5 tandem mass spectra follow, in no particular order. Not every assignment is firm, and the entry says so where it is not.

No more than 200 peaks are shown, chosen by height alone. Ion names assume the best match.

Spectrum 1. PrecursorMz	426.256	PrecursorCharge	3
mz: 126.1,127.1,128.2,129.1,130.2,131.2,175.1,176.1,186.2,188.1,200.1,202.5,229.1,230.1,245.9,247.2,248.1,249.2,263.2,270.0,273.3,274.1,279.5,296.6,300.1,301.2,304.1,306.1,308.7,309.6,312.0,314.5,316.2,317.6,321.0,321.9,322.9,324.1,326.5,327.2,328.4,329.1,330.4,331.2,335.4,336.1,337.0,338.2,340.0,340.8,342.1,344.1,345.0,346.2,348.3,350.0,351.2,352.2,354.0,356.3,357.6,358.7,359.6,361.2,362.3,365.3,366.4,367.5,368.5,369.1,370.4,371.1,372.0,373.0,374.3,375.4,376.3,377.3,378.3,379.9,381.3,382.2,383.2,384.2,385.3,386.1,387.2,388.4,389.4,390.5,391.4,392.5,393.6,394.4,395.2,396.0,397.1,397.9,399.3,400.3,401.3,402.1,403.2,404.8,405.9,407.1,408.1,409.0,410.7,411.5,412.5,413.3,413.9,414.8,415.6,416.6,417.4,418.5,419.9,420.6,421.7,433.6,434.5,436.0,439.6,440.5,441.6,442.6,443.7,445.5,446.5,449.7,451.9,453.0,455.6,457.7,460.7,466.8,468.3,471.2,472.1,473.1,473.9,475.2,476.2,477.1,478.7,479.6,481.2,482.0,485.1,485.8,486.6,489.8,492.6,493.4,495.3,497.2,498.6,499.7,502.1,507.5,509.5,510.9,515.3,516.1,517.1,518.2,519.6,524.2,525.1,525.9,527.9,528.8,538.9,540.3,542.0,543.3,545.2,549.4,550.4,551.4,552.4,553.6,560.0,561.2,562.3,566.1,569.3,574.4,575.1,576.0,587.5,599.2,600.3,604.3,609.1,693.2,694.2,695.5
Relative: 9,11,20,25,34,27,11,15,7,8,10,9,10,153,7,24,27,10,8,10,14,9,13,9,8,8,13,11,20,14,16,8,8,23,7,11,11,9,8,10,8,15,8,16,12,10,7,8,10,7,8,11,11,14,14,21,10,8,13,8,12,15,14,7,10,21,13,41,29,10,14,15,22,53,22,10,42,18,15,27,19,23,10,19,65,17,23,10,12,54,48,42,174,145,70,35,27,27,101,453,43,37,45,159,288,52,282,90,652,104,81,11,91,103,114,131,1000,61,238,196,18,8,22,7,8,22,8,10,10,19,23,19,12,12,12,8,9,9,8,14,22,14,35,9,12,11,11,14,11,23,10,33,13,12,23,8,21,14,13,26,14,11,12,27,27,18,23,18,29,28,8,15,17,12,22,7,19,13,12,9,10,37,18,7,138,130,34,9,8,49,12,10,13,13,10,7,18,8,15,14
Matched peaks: nothing assigned
Matches: no peptide assigned
Observed mass: 1275.746 Da

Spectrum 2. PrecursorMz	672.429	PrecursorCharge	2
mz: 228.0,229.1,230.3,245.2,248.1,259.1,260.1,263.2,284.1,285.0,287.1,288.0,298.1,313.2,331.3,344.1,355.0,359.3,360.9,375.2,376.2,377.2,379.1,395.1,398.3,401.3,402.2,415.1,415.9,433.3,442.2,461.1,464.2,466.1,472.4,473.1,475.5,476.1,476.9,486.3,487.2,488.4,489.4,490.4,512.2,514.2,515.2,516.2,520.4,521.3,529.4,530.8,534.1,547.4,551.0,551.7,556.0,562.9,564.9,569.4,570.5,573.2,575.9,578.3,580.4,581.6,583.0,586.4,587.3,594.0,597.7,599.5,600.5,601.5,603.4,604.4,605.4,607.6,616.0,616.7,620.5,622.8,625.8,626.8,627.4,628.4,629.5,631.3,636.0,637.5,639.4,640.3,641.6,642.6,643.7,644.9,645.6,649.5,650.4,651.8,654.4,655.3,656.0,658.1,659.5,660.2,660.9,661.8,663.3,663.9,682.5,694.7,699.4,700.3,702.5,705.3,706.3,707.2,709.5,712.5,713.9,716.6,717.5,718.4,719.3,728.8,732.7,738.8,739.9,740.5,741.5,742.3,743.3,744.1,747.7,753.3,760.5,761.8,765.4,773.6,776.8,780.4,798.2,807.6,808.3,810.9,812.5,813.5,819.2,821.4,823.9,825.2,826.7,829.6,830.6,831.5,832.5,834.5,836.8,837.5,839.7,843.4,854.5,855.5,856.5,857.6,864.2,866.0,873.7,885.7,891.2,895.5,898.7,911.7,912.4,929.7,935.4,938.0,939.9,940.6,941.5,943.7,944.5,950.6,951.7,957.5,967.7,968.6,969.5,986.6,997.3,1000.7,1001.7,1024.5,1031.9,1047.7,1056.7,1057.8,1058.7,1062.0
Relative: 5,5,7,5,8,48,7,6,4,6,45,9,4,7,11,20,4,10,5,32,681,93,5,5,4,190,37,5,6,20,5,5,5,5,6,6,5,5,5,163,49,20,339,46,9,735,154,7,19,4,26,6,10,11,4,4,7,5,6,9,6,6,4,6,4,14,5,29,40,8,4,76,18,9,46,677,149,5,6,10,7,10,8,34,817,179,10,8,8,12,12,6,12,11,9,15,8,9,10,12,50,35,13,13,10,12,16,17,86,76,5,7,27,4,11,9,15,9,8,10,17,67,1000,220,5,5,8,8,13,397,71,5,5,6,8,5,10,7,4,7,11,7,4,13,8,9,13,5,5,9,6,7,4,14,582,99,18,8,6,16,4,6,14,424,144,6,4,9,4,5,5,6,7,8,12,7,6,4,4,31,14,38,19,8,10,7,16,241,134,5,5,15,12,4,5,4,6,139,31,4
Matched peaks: nothing assigned
Matches: none found
Observed mass: 1342.843 Da

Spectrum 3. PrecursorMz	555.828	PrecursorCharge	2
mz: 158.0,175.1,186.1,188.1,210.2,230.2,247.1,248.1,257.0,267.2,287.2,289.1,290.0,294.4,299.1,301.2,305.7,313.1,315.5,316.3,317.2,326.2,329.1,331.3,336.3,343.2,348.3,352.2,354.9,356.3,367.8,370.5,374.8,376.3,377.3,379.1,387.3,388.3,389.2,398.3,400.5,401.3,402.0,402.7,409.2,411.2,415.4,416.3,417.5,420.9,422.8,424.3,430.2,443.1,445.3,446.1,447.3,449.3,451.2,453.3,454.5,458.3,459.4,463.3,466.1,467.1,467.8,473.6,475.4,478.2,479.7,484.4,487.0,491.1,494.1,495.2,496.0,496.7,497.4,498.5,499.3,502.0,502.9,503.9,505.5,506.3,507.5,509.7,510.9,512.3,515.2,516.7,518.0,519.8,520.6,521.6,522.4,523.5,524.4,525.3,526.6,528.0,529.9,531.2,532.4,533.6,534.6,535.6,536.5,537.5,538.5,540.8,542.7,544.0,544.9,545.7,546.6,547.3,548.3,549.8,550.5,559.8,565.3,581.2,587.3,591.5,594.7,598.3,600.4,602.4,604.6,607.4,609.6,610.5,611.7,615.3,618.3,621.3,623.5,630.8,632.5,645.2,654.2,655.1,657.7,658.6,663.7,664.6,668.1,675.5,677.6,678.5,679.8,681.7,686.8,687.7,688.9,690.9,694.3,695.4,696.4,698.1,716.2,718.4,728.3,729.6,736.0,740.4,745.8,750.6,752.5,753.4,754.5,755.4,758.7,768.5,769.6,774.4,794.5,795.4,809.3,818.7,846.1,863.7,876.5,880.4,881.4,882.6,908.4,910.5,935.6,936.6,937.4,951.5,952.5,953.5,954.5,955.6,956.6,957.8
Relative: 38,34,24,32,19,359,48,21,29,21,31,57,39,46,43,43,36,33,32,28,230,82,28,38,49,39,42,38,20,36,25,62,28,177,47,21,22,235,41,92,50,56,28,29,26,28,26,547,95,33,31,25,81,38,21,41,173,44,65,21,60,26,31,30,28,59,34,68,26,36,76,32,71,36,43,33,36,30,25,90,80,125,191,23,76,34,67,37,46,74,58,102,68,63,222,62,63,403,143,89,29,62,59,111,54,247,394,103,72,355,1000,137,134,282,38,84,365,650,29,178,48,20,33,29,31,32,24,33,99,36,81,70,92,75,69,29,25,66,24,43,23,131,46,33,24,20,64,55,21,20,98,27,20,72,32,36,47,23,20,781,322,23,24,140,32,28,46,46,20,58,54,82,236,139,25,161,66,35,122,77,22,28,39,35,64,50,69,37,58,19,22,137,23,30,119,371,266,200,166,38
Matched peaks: 175.1 = y1 +R, 343.2 = y3 +PA, 430.2 = y4 +S, 695.4 = y7 +PPA, 794.5 = y8 +V, 317.2 = b1 +(tmt)-S, 416.3 = b2 +V, 768.5 = b6, 936.6 = b8 +PA, 326.2 = y3-NH3, 398.3 = b2-H2O, 388.3 = a2, 547.3 = prec-H2O^2+, 417.5 = b2 isotope, 696.4 = y7 isotope, 769.6 = b6 isotope, 795.4 = y8 isotope, 937.4 = b8 isotope
Matches:
  (tmt)-SVPPASPAR, probability 0.70
Observed mass: 1109.641 Da

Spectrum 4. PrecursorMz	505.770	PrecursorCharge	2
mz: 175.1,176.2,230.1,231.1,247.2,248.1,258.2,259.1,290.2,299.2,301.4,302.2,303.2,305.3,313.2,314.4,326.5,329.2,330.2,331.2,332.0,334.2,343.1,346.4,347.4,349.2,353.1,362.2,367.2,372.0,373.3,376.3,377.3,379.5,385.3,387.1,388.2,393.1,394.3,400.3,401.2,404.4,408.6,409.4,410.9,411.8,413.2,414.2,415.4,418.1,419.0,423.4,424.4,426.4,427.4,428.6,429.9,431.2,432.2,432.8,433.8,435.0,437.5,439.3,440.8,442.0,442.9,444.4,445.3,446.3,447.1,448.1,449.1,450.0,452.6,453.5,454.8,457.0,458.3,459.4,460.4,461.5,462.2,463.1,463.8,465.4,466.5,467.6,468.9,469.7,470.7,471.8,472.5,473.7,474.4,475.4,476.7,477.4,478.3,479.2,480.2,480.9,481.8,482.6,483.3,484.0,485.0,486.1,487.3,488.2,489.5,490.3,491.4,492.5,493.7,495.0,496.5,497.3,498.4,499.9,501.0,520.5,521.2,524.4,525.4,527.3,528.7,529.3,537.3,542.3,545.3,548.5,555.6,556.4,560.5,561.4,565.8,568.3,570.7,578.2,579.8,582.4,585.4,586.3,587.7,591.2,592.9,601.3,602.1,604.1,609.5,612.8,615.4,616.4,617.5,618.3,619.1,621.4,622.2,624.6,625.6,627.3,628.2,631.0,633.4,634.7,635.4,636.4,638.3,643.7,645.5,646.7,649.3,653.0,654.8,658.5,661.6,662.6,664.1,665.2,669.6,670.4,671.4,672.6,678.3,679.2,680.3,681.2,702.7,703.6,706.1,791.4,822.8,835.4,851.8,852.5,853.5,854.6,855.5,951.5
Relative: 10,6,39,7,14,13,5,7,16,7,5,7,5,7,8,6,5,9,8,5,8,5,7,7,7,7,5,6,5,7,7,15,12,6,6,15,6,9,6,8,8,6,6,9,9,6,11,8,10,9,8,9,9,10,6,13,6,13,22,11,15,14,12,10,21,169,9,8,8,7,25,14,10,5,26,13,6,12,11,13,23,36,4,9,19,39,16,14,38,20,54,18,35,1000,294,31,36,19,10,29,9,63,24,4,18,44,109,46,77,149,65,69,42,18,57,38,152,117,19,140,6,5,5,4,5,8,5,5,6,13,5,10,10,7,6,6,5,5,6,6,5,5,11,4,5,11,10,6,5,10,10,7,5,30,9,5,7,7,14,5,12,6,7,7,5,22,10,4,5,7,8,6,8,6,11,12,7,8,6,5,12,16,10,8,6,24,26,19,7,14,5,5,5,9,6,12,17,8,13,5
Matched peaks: 490.3 = b2 +(tmt)-M(ox)L, 447.1 = y4-NH3, 472.5 = b2-H2O, 496.5 = prec-H2O^2+
Matches:
  (tmt)-M(ox)LGSMAR, probability 0.50
Observed mass: 1009.525 Da

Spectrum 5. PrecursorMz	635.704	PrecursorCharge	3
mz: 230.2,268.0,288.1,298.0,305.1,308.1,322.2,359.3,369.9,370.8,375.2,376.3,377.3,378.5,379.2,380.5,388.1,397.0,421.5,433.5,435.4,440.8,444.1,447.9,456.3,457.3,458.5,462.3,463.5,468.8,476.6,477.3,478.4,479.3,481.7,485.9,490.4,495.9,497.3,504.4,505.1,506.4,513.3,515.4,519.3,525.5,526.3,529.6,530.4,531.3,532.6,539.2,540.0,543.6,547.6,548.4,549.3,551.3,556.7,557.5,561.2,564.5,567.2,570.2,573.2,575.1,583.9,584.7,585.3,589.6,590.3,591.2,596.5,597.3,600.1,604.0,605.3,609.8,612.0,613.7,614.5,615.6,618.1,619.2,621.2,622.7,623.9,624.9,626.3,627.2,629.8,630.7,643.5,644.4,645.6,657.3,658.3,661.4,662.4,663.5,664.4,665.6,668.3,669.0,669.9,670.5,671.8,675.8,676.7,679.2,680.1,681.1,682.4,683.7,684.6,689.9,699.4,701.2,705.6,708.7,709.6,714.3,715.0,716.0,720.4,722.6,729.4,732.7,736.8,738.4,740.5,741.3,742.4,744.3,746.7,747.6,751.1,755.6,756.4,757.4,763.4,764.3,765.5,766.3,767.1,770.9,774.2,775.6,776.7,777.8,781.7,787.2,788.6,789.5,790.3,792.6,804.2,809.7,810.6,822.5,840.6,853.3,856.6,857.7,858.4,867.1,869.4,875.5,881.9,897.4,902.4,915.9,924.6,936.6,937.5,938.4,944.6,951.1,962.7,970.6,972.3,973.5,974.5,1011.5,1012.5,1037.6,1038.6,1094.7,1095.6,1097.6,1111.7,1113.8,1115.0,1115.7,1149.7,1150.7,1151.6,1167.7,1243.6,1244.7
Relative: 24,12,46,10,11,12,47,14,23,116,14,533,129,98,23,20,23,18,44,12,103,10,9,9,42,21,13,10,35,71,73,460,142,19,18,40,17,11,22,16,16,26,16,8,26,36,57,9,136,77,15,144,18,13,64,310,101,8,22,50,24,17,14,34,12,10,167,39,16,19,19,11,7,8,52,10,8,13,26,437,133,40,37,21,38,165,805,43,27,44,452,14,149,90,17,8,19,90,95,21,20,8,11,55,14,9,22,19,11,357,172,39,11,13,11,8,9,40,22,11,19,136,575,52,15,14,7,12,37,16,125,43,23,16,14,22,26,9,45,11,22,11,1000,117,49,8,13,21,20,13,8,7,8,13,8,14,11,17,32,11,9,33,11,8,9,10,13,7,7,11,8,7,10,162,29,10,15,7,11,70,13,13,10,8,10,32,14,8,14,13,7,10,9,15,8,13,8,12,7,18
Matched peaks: nothing assigned
Matches: unassigned
Observed mass: 1904.090 Da

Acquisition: The sample is from Homo sapiens. The proteins were cleaved with trypsin. The peptide ions were fragmented by CID; the mass spectrometer was Orbitrap Fusion. Fragment m/z values are accurate only to about 0.5.